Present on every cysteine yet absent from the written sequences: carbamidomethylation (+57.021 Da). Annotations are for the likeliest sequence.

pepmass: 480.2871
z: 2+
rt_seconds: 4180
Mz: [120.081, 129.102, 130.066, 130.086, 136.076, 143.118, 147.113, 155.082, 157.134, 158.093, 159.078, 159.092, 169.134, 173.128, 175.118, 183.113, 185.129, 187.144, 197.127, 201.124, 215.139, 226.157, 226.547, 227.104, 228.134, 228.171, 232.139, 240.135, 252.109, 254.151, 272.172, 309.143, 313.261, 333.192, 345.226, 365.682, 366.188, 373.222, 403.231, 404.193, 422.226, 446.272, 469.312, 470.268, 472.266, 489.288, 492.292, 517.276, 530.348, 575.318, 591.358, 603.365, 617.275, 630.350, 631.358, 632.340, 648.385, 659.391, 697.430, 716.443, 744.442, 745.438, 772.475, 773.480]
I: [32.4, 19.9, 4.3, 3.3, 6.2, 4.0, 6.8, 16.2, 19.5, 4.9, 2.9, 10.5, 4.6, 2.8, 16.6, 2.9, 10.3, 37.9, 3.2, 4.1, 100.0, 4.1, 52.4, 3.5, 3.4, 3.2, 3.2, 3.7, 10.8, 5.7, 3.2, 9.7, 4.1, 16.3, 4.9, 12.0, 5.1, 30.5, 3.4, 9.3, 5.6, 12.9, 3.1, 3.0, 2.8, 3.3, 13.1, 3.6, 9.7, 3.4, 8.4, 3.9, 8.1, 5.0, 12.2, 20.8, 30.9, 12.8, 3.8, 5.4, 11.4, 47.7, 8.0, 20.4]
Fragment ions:
m/z 175.12: y1 +R
m/z 232.14: y2 +G
m/z 345.23: y3 +L
m/z 492.29: y4 +F
m/z 591.36: y5 +V
m/z 648.39: y6 +G
m/z 745.44: y7 +P
m/z 373.22: y7^2+
m/z 215.14: b2 +TL
m/z 158.09: y1-17
m/z 631.36: y6-17
m/z 197.13: b2-18
m/z 187.14: a2
m/z 155.08: internal PG
m/z 254.15: internal PGV
m/z 120.08: imm. F
First choice: TLPGVFLGR (99%)
Matched intensity: 48%; Bond coverage: 7 of 8; From protein: PDZ domain-containing protein (CBS1_04015, A0ABX5QR94); Taxon: Fervidobacterium changbaicum; Measured neutral mass: 958.560 Da

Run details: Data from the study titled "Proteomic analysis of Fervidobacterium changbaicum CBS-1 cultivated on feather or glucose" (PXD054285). The sample derives from Fervidobacterium changbaicum. Experimental condition: strain: CBS-1; genome: CP026721. Digestion was done with trypsin. Measurements were performed with Orbitrap Exploris 480 as the instrument.